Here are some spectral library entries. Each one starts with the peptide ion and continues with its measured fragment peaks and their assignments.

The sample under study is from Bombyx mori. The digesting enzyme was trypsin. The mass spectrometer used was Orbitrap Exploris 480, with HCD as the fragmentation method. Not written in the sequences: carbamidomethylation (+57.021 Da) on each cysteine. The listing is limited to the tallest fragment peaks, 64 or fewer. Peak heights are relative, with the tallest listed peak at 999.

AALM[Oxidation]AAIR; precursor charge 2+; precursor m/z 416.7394
101.071	55	?
102.055	87	?
110.072	119	?
115.087	465	a2
120.081	225	?
129.103	842	?
130.087	53	?
136.076	112	?
143.082	350	b2
145.098	63	?
147.113	102	?
157.098	430	?
157.134	472	?
158.092	47	y1-NH3
170.061	73	?
175.119	508	y1
176.107	45	?
180.102	321	?
183.150	251	?
185.093	197	?
185.129	153	?
197.129	48	?
199.109	221	?
211.145	141	?
227.103	226	?
244.100	46	?
256.166	180	b3
257.162	139	y5-CH4SO++
261.128	62	?
271.178	55	y2-NH3
284.155	167	?
288.202	111	y2
289.161	84	y5++
313.703	261	y6-CH4SO++
317.635	53	?
332.166	51	int ALM[Oxidation]
345.704	237	y6++
349.223	103	?
359.242	197	y3
384.742	73	precursor-CH4SO++
397.205	90	?
403.202	44	b4
430.279	999	y4
470.249	74	?
486.294	94	?
513.316	668	y5-CH4SO
533.295	70	?
540.278	44	?
550.277	57	?
567.302	621	?
577.314	647	y5
626.401	408	y6-CH4SO
646.360	48	?
647.361	104	?
648.312	190	?
690.400	253	y6
696.346	52	?
697.439	56	y7-CH4SO
717.399	45	?
718.403	129	?
719.396	61	?
761.431	52	y7
776.380	43	?
793.398	373	?
Certainty: confident, 99%